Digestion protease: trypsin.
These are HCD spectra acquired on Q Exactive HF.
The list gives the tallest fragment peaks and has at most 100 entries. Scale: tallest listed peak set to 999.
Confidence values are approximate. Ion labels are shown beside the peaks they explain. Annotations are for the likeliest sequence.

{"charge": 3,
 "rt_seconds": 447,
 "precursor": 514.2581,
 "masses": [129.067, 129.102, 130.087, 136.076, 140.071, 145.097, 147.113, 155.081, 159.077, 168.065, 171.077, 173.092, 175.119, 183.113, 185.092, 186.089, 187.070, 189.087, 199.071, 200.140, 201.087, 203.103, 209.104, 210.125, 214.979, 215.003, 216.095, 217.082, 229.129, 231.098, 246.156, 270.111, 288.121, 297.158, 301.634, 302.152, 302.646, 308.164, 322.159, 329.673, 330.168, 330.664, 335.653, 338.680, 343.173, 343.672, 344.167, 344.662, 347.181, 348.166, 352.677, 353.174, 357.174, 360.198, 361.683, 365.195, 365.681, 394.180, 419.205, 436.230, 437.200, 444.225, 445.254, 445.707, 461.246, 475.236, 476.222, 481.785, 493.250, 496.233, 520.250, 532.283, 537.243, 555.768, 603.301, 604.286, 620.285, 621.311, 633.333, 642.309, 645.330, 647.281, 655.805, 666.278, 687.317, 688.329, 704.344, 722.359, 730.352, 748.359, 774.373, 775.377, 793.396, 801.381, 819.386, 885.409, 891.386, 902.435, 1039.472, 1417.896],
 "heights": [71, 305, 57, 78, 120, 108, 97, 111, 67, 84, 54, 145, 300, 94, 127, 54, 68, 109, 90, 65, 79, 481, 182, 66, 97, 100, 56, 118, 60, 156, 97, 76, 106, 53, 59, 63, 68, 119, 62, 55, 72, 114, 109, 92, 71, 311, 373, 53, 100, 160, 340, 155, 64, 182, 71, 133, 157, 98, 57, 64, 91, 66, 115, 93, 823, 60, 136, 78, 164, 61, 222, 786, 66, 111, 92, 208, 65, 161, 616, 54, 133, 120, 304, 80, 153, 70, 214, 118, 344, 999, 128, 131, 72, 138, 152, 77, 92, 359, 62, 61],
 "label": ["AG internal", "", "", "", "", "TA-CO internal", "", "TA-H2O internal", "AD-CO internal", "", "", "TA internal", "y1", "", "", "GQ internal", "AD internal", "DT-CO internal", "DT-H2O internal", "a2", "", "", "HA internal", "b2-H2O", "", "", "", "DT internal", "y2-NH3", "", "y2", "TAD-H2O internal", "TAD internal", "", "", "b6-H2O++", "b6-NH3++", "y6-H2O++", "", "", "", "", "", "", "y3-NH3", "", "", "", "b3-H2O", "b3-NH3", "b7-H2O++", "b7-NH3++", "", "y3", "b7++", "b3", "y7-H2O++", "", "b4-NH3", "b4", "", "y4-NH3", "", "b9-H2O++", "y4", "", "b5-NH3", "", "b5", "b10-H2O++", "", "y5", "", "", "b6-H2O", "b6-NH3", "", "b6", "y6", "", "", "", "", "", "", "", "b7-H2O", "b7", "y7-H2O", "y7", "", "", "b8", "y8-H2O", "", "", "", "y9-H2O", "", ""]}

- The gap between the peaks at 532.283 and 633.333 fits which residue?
  A residue mass of 101.048, that of threonine (T), matches the observed gap of 101.050.

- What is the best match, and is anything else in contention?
  QVHAGQTADTATNAR
Est. probability: 0.90